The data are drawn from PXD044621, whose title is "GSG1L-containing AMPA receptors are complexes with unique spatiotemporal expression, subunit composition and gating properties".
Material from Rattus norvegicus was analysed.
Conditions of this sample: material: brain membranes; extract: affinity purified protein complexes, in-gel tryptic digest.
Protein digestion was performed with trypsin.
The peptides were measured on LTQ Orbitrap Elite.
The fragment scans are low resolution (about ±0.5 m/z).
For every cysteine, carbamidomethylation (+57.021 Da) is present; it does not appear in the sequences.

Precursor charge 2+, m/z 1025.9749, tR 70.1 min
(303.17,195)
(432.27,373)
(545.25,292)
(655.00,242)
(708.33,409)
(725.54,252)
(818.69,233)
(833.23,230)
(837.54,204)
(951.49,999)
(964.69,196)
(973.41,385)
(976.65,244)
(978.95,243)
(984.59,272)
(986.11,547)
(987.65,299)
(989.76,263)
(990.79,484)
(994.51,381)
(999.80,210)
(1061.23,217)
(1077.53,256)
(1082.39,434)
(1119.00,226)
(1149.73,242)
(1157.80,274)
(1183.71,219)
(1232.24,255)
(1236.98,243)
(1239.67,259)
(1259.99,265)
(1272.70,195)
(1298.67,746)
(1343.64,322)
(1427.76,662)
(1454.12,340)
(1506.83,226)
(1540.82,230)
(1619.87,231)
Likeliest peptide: YAYLLES[Formyl]TMNEYIEQR
Assignment confidence: probable, 85%
Next best: YAYLLEST[Formyl]MNEYIEQR, unlikely, 5%
These differ only in where the modification sits.
Theoretical neutral mass: 2049.9354 Da | Mass error: -0.1 ppm | Intensity explained: 47% | Bond coverage: 11 of 15 | Observed mass: 2049.935 Da | Order taken from the database: Y1-L4, Q15-R16
Explained peaks for the first candidate: [(303.17, "y2+"), (432.27, "y3+"), (545.25, "y4+"), (708.33, "y5+"), (837.54, "y6+"), (951.49, "y7+"), (1082.39, "y8+"), (1183.71, "y9+"), (1298.67, "y10+"), (1427.76, "y11+"), (1540.82, "y12+"), (1343.64, "b11+"), (1506.83, "b12+"), (1619.87, "b13+"), (818.69, "y13-H2O++"), (725.54, "a6+")]